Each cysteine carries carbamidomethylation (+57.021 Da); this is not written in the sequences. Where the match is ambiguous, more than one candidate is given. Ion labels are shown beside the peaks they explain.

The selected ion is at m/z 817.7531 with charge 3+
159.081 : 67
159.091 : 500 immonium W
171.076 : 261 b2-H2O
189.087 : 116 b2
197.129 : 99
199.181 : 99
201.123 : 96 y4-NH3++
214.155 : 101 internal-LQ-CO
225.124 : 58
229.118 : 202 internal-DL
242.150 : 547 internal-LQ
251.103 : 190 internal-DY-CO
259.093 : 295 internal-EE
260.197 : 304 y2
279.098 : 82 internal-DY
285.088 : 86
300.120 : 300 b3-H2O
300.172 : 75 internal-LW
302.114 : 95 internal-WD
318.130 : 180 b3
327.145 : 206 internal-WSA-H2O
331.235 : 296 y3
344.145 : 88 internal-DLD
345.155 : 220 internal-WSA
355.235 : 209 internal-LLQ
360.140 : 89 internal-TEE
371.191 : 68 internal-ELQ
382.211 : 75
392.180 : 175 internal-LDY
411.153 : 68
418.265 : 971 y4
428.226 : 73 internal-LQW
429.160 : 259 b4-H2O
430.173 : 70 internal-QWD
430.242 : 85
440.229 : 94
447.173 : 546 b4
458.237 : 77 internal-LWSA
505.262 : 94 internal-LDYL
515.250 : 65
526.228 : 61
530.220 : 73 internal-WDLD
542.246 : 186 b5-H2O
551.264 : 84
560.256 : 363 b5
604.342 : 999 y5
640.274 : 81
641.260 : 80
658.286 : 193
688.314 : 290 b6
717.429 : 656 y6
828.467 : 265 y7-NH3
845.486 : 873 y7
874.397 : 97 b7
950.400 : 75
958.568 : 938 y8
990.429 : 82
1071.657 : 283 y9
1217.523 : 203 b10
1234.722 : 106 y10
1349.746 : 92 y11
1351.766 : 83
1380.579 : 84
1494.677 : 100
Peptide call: STEELQWDLDYLLQLWSAIK
Estimated probability: 99%
PTMs: none | Error: +0.2 ppm | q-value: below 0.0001 | Protein match: Ribonuclease E (rne, Q9HZM8) | Position in protein: 174-193 | Organism: Pseudomonas aeruginosa | Precursor neutral mass: 2450.237 Da

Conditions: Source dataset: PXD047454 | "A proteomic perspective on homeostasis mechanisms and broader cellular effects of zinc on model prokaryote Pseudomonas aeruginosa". The material is from Pseudomonas aeruginosa PAO1. The enzyme used for digestion was trypsin. Note that the instrument was Q Exactive.